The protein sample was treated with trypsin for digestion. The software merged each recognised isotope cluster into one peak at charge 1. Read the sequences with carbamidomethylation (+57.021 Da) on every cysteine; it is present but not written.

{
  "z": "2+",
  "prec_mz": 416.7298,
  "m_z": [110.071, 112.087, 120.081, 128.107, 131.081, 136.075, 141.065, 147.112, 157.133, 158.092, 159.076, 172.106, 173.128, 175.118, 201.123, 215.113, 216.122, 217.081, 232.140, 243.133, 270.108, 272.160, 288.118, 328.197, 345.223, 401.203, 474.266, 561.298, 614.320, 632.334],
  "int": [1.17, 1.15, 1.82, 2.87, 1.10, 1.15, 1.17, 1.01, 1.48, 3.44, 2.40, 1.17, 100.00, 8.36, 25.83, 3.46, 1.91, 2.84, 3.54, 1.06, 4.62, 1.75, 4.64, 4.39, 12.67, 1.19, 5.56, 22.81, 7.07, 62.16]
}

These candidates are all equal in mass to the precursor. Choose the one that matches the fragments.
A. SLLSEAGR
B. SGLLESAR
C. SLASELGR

C

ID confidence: 99%
Peak assignments: 112.087 = R-NH3 immonium, 131.081 = internal AS-CO, 141.065 = internal AS-H2O, 158.092 = y1-NH3, 159.076 = internal AS, 173.128 = a2, 175.118 = y1, 201.123 = b2, 215.113 = y2-NH3, 217.081 = internal SE, 232.140 = y2, 243.133 = internal EL, 270.108 = internal ASE-H2O, 272.160 = b3, 288.118 = internal ASE, 328.197 = y3-NH3, 345.223 = y3, 401.203 = internal LASE, 474.266 = y4, 561.298 = y5, 614.320 = y6-H2O, 632.334 = y6